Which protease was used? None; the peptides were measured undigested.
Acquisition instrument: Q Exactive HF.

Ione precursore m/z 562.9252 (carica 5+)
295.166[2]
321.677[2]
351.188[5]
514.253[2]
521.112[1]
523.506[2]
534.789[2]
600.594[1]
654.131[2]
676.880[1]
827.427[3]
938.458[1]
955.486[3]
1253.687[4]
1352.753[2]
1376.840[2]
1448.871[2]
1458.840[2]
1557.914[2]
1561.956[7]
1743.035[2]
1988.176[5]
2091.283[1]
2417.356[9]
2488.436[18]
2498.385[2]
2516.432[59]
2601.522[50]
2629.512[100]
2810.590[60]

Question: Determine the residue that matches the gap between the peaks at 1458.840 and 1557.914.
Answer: Measured gap 99.074 versus residue mass 99.068: a match to valine (V).

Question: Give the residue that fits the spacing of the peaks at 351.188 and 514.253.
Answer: The distance between the peaks is 163.065, which fits the residue mass of tyrosine (Y), 163.063.

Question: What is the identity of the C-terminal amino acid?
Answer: That is tyrosine (Y).

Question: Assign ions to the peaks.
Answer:
y2: 295.166
b5(2+): 321.677
b3: 351.188
b4: 514.253
b9(2+): 534.789
b12(2+): 676.880
b7: 827.427
b8-17: 938.458
b8: 955.486
b11: 1253.687
b12: 1352.753
y11: 1458.840
y12: 1557.914
y14: 1743.035
b20: 2417.356
a21: 2488.436
b21: 2516.432
a22: 2601.522
b22: 2629.512
prec: 2810.590

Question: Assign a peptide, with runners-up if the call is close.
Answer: RGHYKGQQIGKVVQVYRKKYVIY [very strong]

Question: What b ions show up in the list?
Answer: b3, b4, b5, b7, b8, b9, b11, b12, b20, b21 and b22.